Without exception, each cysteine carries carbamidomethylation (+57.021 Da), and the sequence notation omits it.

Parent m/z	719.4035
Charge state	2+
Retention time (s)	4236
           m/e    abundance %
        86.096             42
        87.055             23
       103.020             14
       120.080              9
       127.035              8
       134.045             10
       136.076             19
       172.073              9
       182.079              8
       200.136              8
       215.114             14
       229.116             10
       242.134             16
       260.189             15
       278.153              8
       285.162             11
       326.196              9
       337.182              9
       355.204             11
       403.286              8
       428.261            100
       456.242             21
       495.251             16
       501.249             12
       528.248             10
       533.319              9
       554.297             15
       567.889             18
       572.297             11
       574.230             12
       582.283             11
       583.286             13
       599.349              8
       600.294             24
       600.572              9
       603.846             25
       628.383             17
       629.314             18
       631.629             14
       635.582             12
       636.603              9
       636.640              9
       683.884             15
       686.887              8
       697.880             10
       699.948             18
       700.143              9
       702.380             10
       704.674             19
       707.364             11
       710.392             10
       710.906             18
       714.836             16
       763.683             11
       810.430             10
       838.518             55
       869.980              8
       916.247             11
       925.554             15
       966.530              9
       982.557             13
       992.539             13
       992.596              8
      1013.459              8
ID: (+27.99)-VLNTGSPITVPVGR [40%]; else other [60%]
Labelled peaks: 86.096 = imm(L/I); 87.055 = imm(N); 215.114 = y(2)-NH3; 337.182 = b(3)-H2O; 355.204 = b(3); 428.261 = y(4); 456.242 = b(4); 495.251 = b(5)-H2O; 582.283 = b(6)-H2O; 600.294 = b(6); 628.383 = y(6); 710.392 = prec-H2O(2+); 710.906 = prec-NH3(2+); 810.430 = b(8); 838.518 = y(8); 925.554 = y(9); 982.557 = y(10); 992.539 = b(10)-H2O

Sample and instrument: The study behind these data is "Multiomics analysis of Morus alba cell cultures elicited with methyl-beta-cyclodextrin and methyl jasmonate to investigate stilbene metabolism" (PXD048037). Taxonomy: Morus alba. The sample: material: suspension culture cells; extract: total protein, phenol extraction, tryptic digest. Digestion of the proteins employed trypsin. Acquired on 6550 iFunnel Q-TOF LC/MS with CID.